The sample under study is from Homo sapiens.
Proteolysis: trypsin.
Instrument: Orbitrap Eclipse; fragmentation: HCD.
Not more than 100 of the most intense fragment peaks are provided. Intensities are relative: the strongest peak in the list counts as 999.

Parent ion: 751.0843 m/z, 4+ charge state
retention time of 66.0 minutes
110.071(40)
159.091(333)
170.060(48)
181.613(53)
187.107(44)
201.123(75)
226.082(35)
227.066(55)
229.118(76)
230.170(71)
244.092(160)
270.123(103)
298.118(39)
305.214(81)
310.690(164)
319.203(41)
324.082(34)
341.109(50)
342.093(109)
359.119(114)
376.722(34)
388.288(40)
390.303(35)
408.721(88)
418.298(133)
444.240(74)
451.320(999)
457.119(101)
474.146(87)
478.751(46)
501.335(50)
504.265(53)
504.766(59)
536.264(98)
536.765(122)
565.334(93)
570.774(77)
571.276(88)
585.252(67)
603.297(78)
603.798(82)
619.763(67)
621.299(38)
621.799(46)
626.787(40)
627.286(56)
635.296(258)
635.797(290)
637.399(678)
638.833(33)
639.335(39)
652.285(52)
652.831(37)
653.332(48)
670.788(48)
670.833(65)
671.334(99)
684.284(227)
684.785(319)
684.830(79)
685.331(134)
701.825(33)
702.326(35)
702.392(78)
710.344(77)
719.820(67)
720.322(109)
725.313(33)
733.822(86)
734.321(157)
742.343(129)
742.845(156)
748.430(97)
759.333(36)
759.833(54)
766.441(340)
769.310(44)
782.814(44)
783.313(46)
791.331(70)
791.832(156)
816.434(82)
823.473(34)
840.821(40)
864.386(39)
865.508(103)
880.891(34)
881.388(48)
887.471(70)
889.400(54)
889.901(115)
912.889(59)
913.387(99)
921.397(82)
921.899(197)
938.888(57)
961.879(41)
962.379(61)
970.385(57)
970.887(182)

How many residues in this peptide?
It has 19 residues.

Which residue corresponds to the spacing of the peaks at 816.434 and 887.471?
Delta = 71.037; match: alanine (A) (residue mass 71.037).

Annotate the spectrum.
110.071 H immonium; 159.091 W immonium; 201.123 internal EV-CO; 229.118 internal EV; 244.092 internal DQ; 305.214 whole tag; 310.690 y(2)-NH3 2+; 319.203 y(2) 2+; 359.119 internal DQD; 390.303 a(1); 408.721 b(4) 2+; 418.298 b(1); 444.240 b(5) 2+; 451.320 y(1); 474.146 internal DQDD; 478.751 b(6)-H3PO4 2+; 501.335 b(2)-CH4SO; 536.264 b(7)-H3PO4 2+; 536.765 b(7)-H3PO4 2+ isotope; 565.334 b(2); 585.252 b(7) 2+; 619.763 b(8)-H3PO4 2+; 637.399 y(2); 653.332 y(8)-NH3 2+; 684.284 b(9)-H3PO4 2+; 684.785 b(9)-H3PO4 2+ isotope; 702.392 b(3); 733.822 b(10)-H3PO4 2+; 748.430 y(3)-H2O; 766.441 y(3); 782.814 b(10) 2+; 783.313 b(10) 2+ isotope; 791.331 b(11)-H3PO4 2+; 816.434 b(4); 823.473 b(5)-CH4SO; 865.508 y(4); 887.471 b(5); 970.385 b(14)-H3PO4 2+

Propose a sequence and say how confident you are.
(tmtpro)-LM(ox)HNAS(ph)DS(ph)EVDQDDVVEWK(tmtpro)
Reliability: firm

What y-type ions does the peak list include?
y1, y2, y3 and y4.